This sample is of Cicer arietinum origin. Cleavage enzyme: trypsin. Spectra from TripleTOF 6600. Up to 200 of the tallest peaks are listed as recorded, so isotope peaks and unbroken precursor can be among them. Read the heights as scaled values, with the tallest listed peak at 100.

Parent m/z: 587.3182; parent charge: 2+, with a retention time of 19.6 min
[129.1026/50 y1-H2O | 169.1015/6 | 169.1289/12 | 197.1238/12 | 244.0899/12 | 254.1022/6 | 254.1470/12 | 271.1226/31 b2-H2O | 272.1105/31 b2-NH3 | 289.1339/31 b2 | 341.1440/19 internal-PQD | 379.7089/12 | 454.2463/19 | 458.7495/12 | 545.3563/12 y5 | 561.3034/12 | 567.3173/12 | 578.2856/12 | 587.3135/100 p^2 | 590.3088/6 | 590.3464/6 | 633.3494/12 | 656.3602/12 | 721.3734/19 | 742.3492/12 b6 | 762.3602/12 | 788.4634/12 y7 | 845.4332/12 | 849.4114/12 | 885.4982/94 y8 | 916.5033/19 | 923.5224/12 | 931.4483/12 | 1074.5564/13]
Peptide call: C[+57.0215]KPQDIITAK (fairly high, 90%)
Precursor error: -0.4 ppm
Explained intensity: 57%
Bond coverage: 4 of 9
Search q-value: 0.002
Protein's organism: Cicer arietinum
Precursor neutral mass: 1172.622 Da
Order not shown by the fragments: C1-K2, Q4-D5, I7-K10